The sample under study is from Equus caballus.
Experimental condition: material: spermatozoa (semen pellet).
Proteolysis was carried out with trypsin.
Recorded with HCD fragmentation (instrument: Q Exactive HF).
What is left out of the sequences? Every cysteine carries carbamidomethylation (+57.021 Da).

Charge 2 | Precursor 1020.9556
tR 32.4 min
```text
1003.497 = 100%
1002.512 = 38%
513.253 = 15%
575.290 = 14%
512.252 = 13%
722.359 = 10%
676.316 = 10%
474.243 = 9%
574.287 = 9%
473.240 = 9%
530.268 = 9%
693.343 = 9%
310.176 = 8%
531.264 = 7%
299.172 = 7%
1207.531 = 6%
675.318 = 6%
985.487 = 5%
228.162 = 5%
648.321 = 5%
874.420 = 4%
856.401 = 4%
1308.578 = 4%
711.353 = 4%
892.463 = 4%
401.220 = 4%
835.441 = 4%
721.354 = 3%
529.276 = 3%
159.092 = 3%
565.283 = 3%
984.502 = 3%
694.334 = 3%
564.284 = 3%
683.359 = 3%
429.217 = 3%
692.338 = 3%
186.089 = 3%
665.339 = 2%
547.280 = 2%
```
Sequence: unknown
Precursor neutral mass: 2039.897 Da